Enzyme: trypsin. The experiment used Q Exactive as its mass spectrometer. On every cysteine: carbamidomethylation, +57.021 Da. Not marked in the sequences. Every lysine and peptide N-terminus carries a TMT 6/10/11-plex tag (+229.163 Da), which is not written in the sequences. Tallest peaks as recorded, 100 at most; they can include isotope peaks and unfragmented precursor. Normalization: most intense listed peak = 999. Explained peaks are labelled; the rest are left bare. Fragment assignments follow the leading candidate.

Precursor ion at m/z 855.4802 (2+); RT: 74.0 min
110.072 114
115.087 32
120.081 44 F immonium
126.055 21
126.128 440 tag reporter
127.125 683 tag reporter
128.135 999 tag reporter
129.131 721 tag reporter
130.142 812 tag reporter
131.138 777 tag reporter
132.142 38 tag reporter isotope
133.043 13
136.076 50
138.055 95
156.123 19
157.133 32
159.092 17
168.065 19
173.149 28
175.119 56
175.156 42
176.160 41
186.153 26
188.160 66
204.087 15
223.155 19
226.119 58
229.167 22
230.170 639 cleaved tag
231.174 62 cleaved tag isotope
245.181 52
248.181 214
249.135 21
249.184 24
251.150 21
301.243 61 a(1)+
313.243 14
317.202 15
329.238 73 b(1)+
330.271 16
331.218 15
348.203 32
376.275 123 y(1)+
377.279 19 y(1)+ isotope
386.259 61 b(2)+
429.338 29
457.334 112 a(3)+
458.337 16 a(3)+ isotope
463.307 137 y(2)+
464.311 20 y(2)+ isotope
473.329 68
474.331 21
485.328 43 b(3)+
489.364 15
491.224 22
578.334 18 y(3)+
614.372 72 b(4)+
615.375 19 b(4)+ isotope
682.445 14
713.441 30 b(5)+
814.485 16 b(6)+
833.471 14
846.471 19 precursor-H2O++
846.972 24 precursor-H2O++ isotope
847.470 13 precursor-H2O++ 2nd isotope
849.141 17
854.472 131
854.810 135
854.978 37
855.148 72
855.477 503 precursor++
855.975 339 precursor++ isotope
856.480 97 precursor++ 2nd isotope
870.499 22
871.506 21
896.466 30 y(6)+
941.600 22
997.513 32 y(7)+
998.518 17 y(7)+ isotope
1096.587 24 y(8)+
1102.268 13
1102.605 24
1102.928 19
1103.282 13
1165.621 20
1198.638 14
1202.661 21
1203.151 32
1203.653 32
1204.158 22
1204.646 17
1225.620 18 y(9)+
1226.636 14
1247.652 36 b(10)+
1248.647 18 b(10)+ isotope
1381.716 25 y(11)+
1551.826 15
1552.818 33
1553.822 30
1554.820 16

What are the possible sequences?
* VGVEVTGNFDSK | firm, 99%

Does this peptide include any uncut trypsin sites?
Missed sites: 0.

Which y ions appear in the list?
y1, y2, y3, y6, y7, y8, y9 and y11.

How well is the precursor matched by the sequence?
Expected m/z 855.4773; deviation +3.3 ppm.